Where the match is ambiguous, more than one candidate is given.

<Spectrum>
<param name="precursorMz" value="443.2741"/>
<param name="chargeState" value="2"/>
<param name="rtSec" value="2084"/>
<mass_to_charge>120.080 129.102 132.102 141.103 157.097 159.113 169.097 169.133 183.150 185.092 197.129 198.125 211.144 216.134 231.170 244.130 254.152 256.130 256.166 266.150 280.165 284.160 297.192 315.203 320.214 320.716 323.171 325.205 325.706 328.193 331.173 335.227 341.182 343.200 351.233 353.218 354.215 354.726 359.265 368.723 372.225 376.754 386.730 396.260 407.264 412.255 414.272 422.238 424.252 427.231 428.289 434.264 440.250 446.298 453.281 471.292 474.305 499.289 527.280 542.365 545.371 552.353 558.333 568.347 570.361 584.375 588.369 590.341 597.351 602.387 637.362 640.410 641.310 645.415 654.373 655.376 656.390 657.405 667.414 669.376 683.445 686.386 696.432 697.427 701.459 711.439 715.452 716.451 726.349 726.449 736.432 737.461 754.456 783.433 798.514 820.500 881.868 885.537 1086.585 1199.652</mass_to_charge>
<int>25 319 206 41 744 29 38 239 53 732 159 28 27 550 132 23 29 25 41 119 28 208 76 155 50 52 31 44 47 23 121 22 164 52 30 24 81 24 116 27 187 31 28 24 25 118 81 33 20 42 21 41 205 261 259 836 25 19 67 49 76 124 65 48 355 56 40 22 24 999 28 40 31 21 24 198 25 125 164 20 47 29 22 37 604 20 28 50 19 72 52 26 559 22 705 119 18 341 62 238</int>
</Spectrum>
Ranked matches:
- SPVGVSKVL (0.99)
Chemical formula: C40H72N10O12; Precursor error: +0.6 ppm; Cleavages seen: 8 of 8; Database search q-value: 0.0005; Protein match: Histone-lysine N-methyltransferase, H3 lysine-36 specific (NSD1, Q96L73); Position in protein: 948-956
Peaks accounted for: y1+ = 132.102 | y2+ = 231.170 | y3+ = 359.265 | y4+ = 446.298 | y5+ = 545.371 | y6+ = 602.387 | y7+ = 701.459 | y7++ = 351.233 | y8+ = 798.514 | b2+ = 185.092 | b3+ = 284.160 | b4+ = 341.182 | b5+ = 440.250 | b6+ = 527.280 | b7+ = 655.376 | b7++ = 328.193 | y4-H2O+ = 428.289 | y6-H2O+ = 584.375 | y7-H2O+ = 683.445 | b3-H2O+ = 266.150 | b4-H2O+ = 323.171 | b5-H2O+ = 422.238 | b7-H2O+ = 637.362 | b8-H2O+ = 736.432 | b8-H2O++ = 368.723 | a2+ = 157.097 | a3+ = 256.166 | a5+ = 412.255 | a6+ = 499.289 | precursor-H2O++ = 434.264 | precursor+ = 885.537 | internal-PV-CO = 169.133 | internal-PV = 197.129 | internal-SK-H2O = 198.125 | internal-SK = 216.134 | internal-GVS = 244.130 | internal-PVG = 254.152 | internal-VSK-H2O = 297.192 | internal-VSK = 315.203 | internal-VGVS = 343.200 | internal-PVGV = 353.218 | internal-GVSK = 372.225 | internal-VSKV = 414.272 | internal-PVGVSK = 568.347

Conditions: The origin of the sample is Homo sapiens. Sample conditions: strain: C1R.B*07:02; material: B-lymphoblastoid cells; genotype: transfected with HLA-B*07:02; treatment: uninfected; extract: HLA class I peptides immunopurified with W6/32 antibody; fraction: pool 5. The peptides were not produced by a protease digestion step. Acquired on Q Exactive.